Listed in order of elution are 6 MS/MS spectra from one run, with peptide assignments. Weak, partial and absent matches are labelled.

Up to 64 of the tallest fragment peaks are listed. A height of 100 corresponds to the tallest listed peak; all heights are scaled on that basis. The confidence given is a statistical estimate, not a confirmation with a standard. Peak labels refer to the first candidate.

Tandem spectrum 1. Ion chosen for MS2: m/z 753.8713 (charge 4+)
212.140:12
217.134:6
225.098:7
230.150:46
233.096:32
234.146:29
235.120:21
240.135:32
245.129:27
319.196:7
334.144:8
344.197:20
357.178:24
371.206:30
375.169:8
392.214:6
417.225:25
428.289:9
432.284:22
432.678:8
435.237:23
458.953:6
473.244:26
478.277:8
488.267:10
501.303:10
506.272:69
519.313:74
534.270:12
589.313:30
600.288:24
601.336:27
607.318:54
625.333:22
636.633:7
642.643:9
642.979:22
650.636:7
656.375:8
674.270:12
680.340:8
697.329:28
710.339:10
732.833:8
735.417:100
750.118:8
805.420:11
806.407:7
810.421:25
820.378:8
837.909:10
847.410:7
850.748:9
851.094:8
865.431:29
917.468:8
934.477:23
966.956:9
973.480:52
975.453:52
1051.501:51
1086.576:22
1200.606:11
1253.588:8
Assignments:
y(2)+ +SK 234.146
y(3)+ +H 371.206
y(4)+ +Y 534.270
y(5)+ +Y 697.329
y(6)+ +I 810.421
y(7)+ +Y 973.480
y(8)+ +I 1086.576
y(9)+ +N 1200.606
y(16)++ 975.453
y(16)+++ 650.636
y(21)+++ 850.748
b(2)+ +TM 233.096
b(3)+ +T 334.144
b(7)+ 805.420
b(8)+ +E 934.477
b(15)++ 837.909
b(17)+++ +HN 642.643
b(18)+++ +I 680.340
y(16)-NH3++ 966.956
internal PFV 344.197
internal PFVE 473.244
internal PFVEK 601.336
b(17)+++ 13C 642.979
Best match: TMTKPFVEKPVDGEDHNIYIYYHSK at M+1, almost certain, 99%

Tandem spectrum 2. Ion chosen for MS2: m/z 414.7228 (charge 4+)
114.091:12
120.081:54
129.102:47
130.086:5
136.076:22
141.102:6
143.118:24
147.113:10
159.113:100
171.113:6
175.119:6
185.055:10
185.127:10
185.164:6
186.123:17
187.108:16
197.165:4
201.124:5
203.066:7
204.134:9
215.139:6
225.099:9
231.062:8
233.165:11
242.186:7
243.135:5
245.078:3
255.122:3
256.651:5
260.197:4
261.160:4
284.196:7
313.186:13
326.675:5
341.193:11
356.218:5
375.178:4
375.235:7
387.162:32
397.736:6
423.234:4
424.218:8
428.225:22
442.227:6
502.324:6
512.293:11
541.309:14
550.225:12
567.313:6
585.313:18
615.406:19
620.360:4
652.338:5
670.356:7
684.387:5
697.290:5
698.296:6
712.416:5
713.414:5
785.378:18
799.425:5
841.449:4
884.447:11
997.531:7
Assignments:
y(1)+ +K 147.113
y(2)+ +G 204.134
y(3)+ +H 341.193
y(4)+ +S 428.225
y(5)+ +L 541.309
y(6)+ +E 670.356
y(7)+ +D 785.378
y(8)+ +V 884.447
y(9)+ +L 997.531
b(2)+ +SV 187.108
y(1)-H2O+ 129.102
y(1)-NH3+ 130.086
y(2)-H2O+ 186.123
y(6)-H2O+ 652.338
y(6)-H2O++ 326.675
a(2)+ 159.113
Best match: SVDDLKLVDELSHGK at M+1, almost certain, 99%

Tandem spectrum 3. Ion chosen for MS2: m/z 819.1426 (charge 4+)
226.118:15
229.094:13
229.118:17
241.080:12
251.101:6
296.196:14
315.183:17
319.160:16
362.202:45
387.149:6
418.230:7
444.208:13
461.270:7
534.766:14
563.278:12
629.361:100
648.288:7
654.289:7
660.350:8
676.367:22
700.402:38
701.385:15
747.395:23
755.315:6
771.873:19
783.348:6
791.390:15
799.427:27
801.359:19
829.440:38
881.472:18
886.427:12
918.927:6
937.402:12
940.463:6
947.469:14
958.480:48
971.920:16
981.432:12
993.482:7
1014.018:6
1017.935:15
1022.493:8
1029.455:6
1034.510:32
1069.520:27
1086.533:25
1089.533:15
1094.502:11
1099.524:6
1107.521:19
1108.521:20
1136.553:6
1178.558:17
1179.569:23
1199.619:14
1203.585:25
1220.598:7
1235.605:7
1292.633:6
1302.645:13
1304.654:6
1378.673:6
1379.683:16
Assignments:
y(3)+ +SQK 362.202
y(4)+ +V 461.270
y(6)+ +PA 629.361
y(6)++ 315.183
y(7)+ +A 700.402
y(8)+ +E 829.440
y(9)+ +E 958.480
y(10)+ +Q 1086.533
y(11)+ +I 1199.619
y(18)++ 1014.018
b(2)+ +YS 251.101
b(16)++ 937.402
b(17)+++ +S 654.289
y(9)-H2O+ 940.463
y(10)-NH3+ 1069.520
y(10)-H2O++ 534.766
b(17)-H2O++ 971.920
internal NN 229.094
internal EV 229.118
internal QEE 387.149
Best match: YSNNFEGEAPHVYHEVSIIQEEAPAVSQK at M+1, about even, 45%; YSN(+0.98)NFEGEAPHVYHEVSIIQEEAPAVSQK, less likely, 25%; YSNN(+0.98)FEGEAPHVYHEVSIIQEEAPAVSQK, less likely, 20%
Deamidation and a 13C precursor both add about 1 Da.

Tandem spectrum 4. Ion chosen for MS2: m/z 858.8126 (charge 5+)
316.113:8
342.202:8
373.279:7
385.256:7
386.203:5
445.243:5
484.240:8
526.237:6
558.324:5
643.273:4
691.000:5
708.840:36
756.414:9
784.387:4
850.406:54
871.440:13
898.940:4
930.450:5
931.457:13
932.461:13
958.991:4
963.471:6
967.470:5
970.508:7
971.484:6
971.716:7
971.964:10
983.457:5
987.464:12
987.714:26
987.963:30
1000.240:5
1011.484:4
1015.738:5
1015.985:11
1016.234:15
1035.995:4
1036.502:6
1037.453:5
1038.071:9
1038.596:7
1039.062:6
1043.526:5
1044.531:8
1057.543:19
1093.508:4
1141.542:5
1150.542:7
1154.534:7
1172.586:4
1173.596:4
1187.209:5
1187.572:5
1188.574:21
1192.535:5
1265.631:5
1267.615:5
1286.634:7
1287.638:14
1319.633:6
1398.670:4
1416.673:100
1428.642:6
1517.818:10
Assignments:
y(3)+ +LLK 373.279
y(11)+ 1265.631
y(15)++ 898.940
y(16)++ +H 967.470
y(17)++ +H 1035.995
y(17)+++ 691.000
y(18)++ +D 1093.508
b(3)+ +VEL 342.202
y(19)-NH3++ 1141.542
y(17)++ 13C 1036.502
Best match: VELPYGAHGYSGFYTFSLLDHHYRPDM(+15.99)TTEEGLDLLK at M+2, about even, 60%

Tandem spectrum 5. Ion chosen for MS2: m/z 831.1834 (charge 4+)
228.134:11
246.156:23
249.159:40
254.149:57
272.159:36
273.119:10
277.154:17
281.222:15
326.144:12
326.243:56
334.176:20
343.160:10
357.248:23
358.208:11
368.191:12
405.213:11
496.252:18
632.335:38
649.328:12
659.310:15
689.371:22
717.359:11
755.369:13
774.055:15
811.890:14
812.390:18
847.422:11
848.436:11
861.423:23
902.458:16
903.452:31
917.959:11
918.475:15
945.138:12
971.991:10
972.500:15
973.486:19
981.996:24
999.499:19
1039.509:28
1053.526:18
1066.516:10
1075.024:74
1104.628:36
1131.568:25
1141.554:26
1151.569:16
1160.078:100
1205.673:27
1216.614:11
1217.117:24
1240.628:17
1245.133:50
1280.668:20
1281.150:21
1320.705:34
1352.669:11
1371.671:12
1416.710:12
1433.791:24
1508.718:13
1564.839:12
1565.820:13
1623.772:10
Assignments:
y(2)+ +AR 246.156
y(5)+ +KEE 632.335
y(8)+ +GVD 903.452
y(10)+ +TH 1141.554
y(11)+ +V 1240.628
y(12)+ +M 1371.671
y(13)+ +H 1508.718
y(14)++ +N 811.890
y(15)++ +V 861.423
y(16)++ +I 917.959
y(17)++ +Q 981.996
y(18)++ +D 1039.509
y(19)++ +A 1075.024
y(20)++ +I 1131.568
y(21)++ +G 1160.078
y(22)++ +L 1216.614
y(23)++ +G 1245.133
y(26)++ +GSA 1352.669
y(28)++ +GA 1416.710
b(3)+ +VLI 326.243
y(17)-NH3++ 973.486
y(19)-NH3++ 1066.516
y(21)-NH3++ 1151.569
internal GLG 228.134
internal IY-CO 249.159
internal GAGS 273.119
internal IY 277.154
internal IYG 334.176
internal IYGA 405.213
y(14)++ 13C 812.390
y(22)++ 13C 1217.117
Best match: VLIYGAGSAGLGIADQIVNHMVTHGVDKEEAR at M+1, almost certain, 99%

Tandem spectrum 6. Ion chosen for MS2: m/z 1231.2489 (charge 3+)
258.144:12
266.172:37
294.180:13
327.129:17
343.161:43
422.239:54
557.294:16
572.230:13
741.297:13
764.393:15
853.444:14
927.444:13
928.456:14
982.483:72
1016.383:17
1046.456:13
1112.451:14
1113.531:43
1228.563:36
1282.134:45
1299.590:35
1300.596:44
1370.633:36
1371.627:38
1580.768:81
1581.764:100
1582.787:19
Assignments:
y(3)+ +FQK 422.239
y(6)+ +NDI 764.393
y(7)+ +Y 927.444
y(8)+ +W 1113.531
y(9)+ +D 1228.563
y(10)+ +A 1299.590
y(11)+ +A 1370.633
y(13)+ +PL 1580.768
b(3)+ +DNL 343.161
b(5)+ +ND 572.230
b(8)+ +WEE 1016.383
y(2)-NH3+ 258.144
b(9)-NH3+ 1112.451
internal PDN 327.129
y(10)+ 13C 1300.596
y(11)+ 13C 1371.627
y(13)+ 13C 1581.764
Best match: DNLNDWEELPDNVKEGLEPLAADWYNDIFQK at M+1, more likely than not, 70%; DNLNDWEELPDN(+0.98)VKEGLEPLAADWYNDIFQK, less likely, 20%
Deamidation and a 13C precursor both add about 1 Da.

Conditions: Sample source (organism): Saccharomyces cerevisiae. Recorded for this sample: material: whole cell lysate, affinity pulldown eluate; medium: YPD; time: mid-exponential phase. Cleavage enzyme: trypsin. Acquisition was done on Q Exactive.